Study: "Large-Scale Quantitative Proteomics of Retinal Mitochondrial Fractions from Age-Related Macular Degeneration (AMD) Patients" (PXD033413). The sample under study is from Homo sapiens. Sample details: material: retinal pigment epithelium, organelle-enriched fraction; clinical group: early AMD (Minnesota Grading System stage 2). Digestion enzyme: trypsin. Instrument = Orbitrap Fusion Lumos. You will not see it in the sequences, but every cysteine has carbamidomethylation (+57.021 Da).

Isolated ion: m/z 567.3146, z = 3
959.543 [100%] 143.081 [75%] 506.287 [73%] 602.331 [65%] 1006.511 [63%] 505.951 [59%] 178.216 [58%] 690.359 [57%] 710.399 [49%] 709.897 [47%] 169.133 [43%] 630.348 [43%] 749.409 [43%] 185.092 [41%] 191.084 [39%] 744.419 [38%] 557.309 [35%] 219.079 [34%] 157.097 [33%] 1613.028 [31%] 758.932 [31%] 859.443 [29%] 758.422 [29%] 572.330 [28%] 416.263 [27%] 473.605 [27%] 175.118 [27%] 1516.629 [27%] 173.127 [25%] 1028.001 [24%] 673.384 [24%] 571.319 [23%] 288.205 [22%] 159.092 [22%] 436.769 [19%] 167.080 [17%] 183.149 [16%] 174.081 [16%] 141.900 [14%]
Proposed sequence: PSPPFSKPLFWAGLR (secure, 99%)
Modified residues: none
Formula: C84H122N20O18
Precursor mass error: -1.5 ppm
Explained intensity: 49%
Bonds covered: 8 of 14
From protein: Protoporphyrinogen oxidase (PPOX, P50336)
Position in protein: 118-132
Protein's organism: Homo sapiens
Observed mass: 1698.922 Da
Fragment annotation:
157.097	a(2)
159.092	imm W
167.080	b(2)-H2O
175.118	y(1)
185.092	b(2)
288.205	y(2)
416.263	y(4)
473.605	y(12)+++
505.951	y(13)+++
506.287	y(13)+++ M+1
557.309	internal PPFSK
602.331	y(5)
709.897	y(12)++
710.399	y(12)++ M+1
749.409	y(6)
758.422	y(13)++
959.543	y(8)